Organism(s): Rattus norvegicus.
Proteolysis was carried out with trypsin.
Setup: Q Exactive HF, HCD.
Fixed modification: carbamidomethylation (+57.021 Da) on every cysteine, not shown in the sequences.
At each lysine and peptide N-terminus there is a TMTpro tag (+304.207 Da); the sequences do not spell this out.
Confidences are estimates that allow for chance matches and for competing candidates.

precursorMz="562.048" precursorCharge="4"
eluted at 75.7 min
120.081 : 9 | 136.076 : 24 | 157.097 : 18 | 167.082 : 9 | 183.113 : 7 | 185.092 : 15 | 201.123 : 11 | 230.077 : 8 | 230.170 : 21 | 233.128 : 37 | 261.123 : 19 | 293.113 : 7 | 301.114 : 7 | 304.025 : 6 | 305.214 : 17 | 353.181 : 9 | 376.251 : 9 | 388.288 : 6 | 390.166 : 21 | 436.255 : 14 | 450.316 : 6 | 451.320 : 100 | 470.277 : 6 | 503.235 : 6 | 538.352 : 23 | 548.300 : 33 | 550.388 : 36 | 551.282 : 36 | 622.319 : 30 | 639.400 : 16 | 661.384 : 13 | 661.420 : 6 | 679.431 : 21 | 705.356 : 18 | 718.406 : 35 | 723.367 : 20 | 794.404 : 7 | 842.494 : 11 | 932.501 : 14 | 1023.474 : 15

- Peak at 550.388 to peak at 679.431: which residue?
  Subtraction gives 129.043, which matches the residue mass of glutamate (E) (129.043).

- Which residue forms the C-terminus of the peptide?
  Lysine (K)

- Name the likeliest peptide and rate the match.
  1. MDATANDVPSPYEVK, probability 99%

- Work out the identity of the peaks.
  y1: 451.320
y2: 550.388
y3: 679.431
y4: 842.494
y5^2: 470.277
b1: 436.255
b2: 551.282
b3: 622.319
b4: 723.367
b5: 794.404
b7: 1023.474
y3-H2O: 661.420
b4-H2O: 705.356
int(PS-CO): 157.097
int(PS-H2O): 167.082
int(PS): 185.092
int(ND): 230.077
int(PY-CO): 233.128
int(PY): 261.123
int(YE): 293.113
int(AND): 301.114
int(PYE): 390.166
immonium Y: 136.076
tag ion: 305.214
Probable co-eluting peptide: AGDLGVDLTSK (3+, m/z 562.00): y2 538.352, b3 548.300, y3 639.400, b4 661.384, b5 718.406, b7 932.501